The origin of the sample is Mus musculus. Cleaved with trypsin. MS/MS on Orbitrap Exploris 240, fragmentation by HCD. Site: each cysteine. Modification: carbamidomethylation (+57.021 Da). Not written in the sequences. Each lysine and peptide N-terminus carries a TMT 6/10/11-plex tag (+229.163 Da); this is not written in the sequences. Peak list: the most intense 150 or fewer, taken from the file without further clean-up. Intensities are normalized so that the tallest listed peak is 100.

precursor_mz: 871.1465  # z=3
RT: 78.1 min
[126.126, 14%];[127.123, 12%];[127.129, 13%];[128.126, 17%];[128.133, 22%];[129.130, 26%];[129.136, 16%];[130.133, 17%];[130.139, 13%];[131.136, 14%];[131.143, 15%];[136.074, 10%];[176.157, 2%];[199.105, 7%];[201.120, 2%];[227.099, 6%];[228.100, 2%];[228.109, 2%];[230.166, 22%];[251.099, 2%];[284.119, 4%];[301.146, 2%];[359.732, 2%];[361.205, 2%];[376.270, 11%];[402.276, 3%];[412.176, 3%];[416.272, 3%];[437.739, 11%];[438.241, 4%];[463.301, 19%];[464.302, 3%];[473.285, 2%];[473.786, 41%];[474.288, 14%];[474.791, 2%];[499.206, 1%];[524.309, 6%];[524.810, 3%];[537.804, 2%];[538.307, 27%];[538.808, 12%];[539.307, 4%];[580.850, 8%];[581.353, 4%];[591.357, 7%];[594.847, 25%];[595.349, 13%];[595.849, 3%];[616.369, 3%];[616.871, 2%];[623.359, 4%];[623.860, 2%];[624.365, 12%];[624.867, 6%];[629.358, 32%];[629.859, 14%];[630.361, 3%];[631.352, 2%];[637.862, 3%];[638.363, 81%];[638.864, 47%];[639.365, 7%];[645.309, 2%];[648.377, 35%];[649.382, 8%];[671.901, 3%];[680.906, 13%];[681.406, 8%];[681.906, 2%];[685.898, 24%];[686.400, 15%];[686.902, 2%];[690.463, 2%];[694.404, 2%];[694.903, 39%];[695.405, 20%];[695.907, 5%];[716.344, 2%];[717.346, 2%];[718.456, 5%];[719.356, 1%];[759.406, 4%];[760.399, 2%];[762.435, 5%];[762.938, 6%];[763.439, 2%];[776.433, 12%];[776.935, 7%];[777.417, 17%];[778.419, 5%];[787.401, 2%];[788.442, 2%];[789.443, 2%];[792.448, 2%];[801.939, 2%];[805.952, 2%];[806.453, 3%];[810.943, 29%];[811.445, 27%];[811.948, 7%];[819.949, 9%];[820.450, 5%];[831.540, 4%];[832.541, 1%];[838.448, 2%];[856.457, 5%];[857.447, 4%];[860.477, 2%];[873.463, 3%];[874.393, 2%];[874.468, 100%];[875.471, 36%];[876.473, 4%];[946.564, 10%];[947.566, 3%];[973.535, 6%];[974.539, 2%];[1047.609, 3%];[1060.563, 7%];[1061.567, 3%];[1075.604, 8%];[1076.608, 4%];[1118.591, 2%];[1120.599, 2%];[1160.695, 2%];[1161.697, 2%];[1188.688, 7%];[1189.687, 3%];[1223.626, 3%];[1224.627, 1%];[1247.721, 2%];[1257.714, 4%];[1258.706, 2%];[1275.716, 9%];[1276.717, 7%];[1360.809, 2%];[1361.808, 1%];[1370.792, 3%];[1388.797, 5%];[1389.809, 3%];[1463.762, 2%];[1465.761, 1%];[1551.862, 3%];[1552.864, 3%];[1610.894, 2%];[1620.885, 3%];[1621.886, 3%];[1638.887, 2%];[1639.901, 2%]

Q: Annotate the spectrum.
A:
376.270 y1 +K
463.301 y2 +S
591.357 y3 +Q
648.377 y4 +G
777.417 y5 +E
874.468 y6 +P
437.739 y6++
973.535 y7 +V
1060.563 y8 +S
1223.626 y9 +Y
361.205 b1 +M
718.456 b2 +K
359.732 b2++
831.540 b3 +I
416.272 b3++
946.564 b4 +D
473.786 b4++
1075.604 b5 +E
538.307 b5++
1188.688 b6 +L
594.847 b6++
1275.716 b7 +S
638.363 b7++
1388.797 b8 +L
694.903 b8++
1551.862 b9 +Y
776.433 b9++
1638.887 b10 +S
819.949 b10++
1118.591 b16++
631.352 y4-NH3
759.406 y5-H2O
760.399 y5-NH3
856.457 y6-H2O
857.447 y6-NH3
1257.714 b7-H2O
629.358 b7-H2O++
1370.792 b8-H2O
685.898 b8-H2O++
1620.885 b10-H2O
810.943 b10-H2O++
860.477 b11-H2O++
690.463 a2
1047.609 a5
1160.695 a6
1247.721 a7
1360.809 a8
1610.894 a10
199.105 internal-PE-CO
201.120 internal-LS
227.099 internal-PE
251.099 internal-YS
284.119 internal-PEG
412.176 internal-PEGQ
499.206 internal-PEGQS
136.074 immonium Y
230.166 intact tag
126.126 reporter ion
127.123 reporter ion
127.129 reporter ion
128.126 reporter ion
128.133 reporter ion
129.130 reporter ion
129.136 reporter ion
130.133 reporter ion
130.139 reporter ion
131.136 reporter ion
131.143 reporter ion
228.100 internal-PE iso1
438.241 y6++ iso1
464.302 y2 iso1
474.288 b4++ iso1
474.791 b4++ iso2
538.808 b5++ iso1
539.307 b5++ iso2
595.349 b6++ iso1
595.849 b6++ iso2
629.859 b7-H2O++ iso1
630.361 b7-H2O++ iso2
638.864 b7++ iso1
639.365 b7++ iso2
649.382 y4 iso1
686.400 b8-H2O++ iso1
686.902 b8-H2O++ iso2
695.405 b8++ iso1
695.907 b8++ iso2
776.935 b9++ iso1
778.419 y5 iso1
811.445 b10-H2O++ iso1
811.948 b10-H2O++ iso2
820.450 b10++ iso1
832.541 b3 iso1
875.471 y6 iso1
876.473 y6 iso2
947.566 b4 iso1
974.539 y7 iso1
1061.567 y8 iso1
1076.608 b5 iso1
1161.697 a6 iso1
1189.687 b6 iso1
1224.627 y9 iso1
1276.717 b7 iso1
1361.808 a8 iso1
1389.809 b8 iso1
1552.864 b9 iso1
1621.886 b10-H2O iso1
1639.901 b10 iso1

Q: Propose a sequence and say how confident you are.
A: MKIDELSLYSVPEGQSK (prob. 99%)

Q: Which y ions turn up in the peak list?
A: y1, y2, y3, y4, y5, y6, y7, y8 and y9.

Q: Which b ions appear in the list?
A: b1, b2, b3, b4, b5, b6, b7, b8, b9, b10 and b16.

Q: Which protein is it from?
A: MICOS complex subunit Mic26 (Apoo, Q9DCZ4), residues 35 to 51.